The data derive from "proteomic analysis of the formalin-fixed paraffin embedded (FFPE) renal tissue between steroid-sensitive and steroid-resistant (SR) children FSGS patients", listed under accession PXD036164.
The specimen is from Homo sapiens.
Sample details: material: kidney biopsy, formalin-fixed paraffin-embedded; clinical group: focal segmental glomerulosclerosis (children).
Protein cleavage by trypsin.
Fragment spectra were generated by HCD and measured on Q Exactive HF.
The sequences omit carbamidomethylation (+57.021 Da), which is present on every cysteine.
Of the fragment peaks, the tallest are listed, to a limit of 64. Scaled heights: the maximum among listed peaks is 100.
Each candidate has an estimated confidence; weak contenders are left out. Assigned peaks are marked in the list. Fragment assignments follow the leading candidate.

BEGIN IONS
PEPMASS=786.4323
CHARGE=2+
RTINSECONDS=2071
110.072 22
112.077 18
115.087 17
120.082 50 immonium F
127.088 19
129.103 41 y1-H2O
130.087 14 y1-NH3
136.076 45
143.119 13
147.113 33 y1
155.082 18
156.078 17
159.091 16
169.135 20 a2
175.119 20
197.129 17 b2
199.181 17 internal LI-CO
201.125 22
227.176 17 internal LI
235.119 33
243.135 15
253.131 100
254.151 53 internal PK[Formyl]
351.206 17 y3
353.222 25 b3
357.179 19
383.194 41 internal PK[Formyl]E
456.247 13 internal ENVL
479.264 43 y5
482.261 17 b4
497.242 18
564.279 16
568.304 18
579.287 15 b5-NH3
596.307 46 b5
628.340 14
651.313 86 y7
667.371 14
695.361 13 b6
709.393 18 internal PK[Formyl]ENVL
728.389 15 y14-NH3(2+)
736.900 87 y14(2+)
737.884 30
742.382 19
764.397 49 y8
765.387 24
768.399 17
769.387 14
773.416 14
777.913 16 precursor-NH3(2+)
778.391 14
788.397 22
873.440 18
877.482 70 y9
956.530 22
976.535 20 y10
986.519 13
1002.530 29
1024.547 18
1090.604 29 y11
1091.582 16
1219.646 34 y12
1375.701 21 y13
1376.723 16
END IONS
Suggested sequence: VPK[Formyl]ENVLIGDGAGFK [fairly high]
Modified residues: formylation on K3
Elemental formula: C71H114N18O22
Theoretical neutral mass: 1570.8355 Da
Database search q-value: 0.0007
From protein: Medium-chain specific acyl-CoA dehydrogenase, mitochondrial (ACADM, P11310)
Residues: 257-271
Taxon: Homo sapiens
Observed mass: 1570.850 Da
Residues the ladder does not order: G9-D10, G11-A12, G13-F14